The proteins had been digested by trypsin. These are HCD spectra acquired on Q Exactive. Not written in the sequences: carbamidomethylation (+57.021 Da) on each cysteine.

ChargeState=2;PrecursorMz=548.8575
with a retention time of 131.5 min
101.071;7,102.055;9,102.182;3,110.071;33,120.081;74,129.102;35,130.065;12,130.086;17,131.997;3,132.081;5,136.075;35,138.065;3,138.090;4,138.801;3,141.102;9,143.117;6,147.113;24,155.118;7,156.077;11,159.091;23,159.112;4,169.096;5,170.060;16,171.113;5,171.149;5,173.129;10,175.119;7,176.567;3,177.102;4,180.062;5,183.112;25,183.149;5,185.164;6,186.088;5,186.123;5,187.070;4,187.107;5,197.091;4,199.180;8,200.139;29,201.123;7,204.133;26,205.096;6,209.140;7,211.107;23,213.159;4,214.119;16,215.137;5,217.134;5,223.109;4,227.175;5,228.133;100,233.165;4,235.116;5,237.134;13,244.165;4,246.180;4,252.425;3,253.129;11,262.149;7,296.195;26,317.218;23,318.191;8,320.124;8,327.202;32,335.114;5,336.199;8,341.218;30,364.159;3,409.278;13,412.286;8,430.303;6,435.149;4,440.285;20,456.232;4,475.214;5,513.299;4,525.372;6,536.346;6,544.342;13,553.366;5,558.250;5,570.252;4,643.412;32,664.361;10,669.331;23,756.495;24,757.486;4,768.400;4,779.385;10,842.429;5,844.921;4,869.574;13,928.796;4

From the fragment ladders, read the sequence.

Precursor at m/z 548.8575 and 2+, hence neutral mass 1095.700 Da.

y series, read from the C-terminus, beginning at water plus a proton (19.018):
y1 147.113: +128.095 = K
y2 204.133: +57.020 = G
y3 317.218: +113.085 = L/I
y4 430.303: +113.085 = L/I
y5 544.342: +114.039 = N
y6 643.412: +99.070 = V
y7 756.495: +113.083 = L/I
y8 869.574: +113.079 = L/I
Delta (MH+ - last y): 227.13 = a gap, perhaps A + R, or L/I + N, or Q + V

b series read N-terminus first; origin at a proton (1.007):
b2 228.133: +227.126 = a gap, perhaps A + R, or L/I + N, or Q + V
b3 341.218: +113.085 = L/I
b5 553.366: +212.148 = a gap, perhaps L/I + V

These singly charged ions give only part of the sequence: (227.126 Da)LLVNLLGK. Mass does not tell L from I, so L stands for either.

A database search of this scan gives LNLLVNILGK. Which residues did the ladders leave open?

227.126: LN, 227.127 by calculation
Total: 1095.702 Da calculated, 1095.700 Da from the precursor.

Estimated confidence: confident
Ion assignments:
* 129.102 = y1-H2O
* 130.086 = y1-NH3
* 147.113 = y1
* 186.123 = y2-H2O
* 187.107 = y2-NH3
* 200.139 = a2
* 204.133 = y2
* 211.107 = b2-NH3
* 228.133 = b2
* 317.218 = y3
* 327.202 = internal LVN
* 341.218 = b3
* 430.303 = y4
* 440.285 = internal NLLV
* 525.372 = a5
* 536.346 = b5-NH3
* 544.342 = y5
* 553.366 = b5
* 643.412 = y6
* 756.495 = y7
* 869.574 = y8